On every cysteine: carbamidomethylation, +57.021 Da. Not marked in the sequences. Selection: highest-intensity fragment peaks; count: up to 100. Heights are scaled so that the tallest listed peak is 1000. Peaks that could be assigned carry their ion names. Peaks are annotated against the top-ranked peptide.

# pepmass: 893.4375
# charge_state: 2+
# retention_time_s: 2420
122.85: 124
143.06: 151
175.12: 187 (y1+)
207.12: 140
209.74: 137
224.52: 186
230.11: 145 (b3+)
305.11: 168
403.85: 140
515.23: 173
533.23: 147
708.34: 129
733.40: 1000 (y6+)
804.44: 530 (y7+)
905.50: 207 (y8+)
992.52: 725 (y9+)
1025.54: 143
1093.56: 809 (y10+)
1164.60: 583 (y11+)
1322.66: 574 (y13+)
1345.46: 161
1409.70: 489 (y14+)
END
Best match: AASFSGTATSTAPSNIFR, highly likely
Formula: C77H120N22O27; Theoretical neutral mass: 1784.8693 Da; Precursor mass error: -5.0 ppm; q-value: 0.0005; Taxon: Sordaria macrospora; Measured neutral mass: 1784.860 Da

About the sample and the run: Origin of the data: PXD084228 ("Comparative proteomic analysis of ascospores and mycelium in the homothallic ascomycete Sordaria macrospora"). Sample species: Sordaria macrospora. Sample details: genotype: wild type; medium: SWG medium. The enzyme used for digestion was trypsin. Acquisition details: instrument Q Exactive HF, fragmentation HCD.